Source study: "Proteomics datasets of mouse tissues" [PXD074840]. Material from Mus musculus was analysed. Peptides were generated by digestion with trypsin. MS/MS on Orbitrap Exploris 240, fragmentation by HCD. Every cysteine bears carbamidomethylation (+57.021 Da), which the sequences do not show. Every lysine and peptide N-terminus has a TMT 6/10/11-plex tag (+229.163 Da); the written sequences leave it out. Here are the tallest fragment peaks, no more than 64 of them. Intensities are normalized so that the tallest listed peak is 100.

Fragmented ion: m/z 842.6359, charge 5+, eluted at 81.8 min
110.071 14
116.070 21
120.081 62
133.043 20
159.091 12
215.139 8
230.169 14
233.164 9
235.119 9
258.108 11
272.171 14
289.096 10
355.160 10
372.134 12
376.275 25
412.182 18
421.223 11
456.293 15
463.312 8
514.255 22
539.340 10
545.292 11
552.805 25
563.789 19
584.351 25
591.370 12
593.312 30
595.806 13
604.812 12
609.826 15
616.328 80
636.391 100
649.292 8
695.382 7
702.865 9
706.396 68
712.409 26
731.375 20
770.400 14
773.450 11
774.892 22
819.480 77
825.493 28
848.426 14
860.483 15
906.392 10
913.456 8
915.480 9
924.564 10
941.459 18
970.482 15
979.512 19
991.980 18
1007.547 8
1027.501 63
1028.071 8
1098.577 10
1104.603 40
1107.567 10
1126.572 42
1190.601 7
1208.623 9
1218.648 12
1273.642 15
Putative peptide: AYEIICQTMQENSGLVVTLPHEVADEQVLQQALRP
Match probability: 0.90
Close rivals: -
PTMs: only the fixed ones | Calculated monoisotopic mass: 4208.1449 Da | Matched intensity: 33% | Cleavages seen: 14 of 34 | Source protein: Urocanate hydratase (Uroc1, Q8VC12) | Measured neutral mass: 4208.143 Da | Residues the ladder does not order: A1-E3, M9-L19, P20-Q27, A32-L33
Annotated peaks:
  819.480 b(5)
  706.396 b(4)
  593.312 b(3)
  825.493 y(7)
  712.409 y(6)
  584.351 y(5)
  116.070 y(1)
  133.043 immonium C(cam)
  979.512 b(6)
  456.293 y(4)
  110.071 immonium H
  230.169 intact tag
  272.171 y(2)
  1107.567 b(7)
  924.564 y(8)
  915.480 y(16)^2
  1208.623 b(8)
  649.292 int PHEVAD
  1190.601 b(8)-H2O
  695.382 y(6)-NH3
Looks chimeric with: EWAPGAEGVFLTGEFSGWNPFSHPYK (4+), giving y(1) 376.275, y(2) 539.340, b(2) 545.292, b(3) 616.328, y(3) 636.391, b(5) 770.400, y(4) 773.450, y(5) 860.483, b(7) 970.482, y(6) 1007.547, b(8) 1027.501, y(7) 1104.603, b(9) 1126.572, y(8) 1218.648, b(10) 1273.642